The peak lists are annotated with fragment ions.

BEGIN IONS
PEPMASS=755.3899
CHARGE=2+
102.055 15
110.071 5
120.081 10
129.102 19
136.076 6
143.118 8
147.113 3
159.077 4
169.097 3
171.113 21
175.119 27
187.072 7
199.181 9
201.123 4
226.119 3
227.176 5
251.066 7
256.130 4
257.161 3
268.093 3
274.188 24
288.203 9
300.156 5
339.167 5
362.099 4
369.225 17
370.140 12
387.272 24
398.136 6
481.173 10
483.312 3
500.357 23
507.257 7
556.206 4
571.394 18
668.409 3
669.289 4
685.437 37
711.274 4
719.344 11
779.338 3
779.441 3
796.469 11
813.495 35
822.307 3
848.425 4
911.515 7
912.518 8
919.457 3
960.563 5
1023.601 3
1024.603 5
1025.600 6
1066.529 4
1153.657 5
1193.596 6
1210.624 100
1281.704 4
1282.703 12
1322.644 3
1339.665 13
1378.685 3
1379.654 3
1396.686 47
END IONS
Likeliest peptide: no confident match
Neutral mass: 1508.765 Da

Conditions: The material is from Borreliella burgdorferi. Sample conditions: run type: fraction series; strain: B31-5A4; extract: total proteome, high pH reversed-phase fractionation; fraction: fraction 9.